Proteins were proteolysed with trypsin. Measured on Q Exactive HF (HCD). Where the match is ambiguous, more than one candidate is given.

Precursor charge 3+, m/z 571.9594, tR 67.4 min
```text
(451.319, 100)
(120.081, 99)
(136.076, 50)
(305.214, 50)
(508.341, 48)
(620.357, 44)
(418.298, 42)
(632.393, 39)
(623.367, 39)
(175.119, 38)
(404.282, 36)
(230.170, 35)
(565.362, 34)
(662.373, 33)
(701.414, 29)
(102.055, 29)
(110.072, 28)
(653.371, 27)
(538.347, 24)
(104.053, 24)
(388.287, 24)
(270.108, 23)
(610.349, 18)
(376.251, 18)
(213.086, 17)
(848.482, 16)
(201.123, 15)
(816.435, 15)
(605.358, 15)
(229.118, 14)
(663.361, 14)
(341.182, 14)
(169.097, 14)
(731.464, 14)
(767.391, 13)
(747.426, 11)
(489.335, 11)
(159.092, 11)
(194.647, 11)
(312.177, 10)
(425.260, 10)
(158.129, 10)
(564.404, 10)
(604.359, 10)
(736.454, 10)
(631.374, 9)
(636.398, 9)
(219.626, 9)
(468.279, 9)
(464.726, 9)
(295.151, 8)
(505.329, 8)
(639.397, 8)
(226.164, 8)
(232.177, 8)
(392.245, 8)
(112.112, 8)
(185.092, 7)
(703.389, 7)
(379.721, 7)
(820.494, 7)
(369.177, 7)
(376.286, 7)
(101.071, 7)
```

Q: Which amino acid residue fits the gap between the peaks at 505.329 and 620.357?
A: Difference 115.028, in line with aspartate (D) (residue mass 115.027).

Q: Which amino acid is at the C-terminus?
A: Arginine [R].

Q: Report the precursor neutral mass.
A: The neutral mass is 1712.856 Da, from (m/z − 1.00728) × 3.

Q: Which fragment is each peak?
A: y1 +R at 175.119 | y2 +H at 312.177 | y3 +I at 425.260 | y4 +L at 538.347 | y5 +D at 653.371 | y6 +Y at 816.435 | b1 +[+304.2071]-V at 404.282 | b2 +T at 505.329 | b3 +D at 620.357 | b4 +M[+15.9949] at 767.391 | y2-NH3 at 295.151 | b4-CH4SO at 703.389 | a1 at 376.286 | imm(M) at 104.053 | imm(H) at 110.072 | imm(Y) at 136.076 | whole tag at 305.214

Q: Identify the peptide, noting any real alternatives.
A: [+304.2071]-VTDM[+15.9949]MYDLIHR [95%]

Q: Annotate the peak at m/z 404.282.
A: m/z 404.282 represents b1, namely the first residue (V), charge 1+.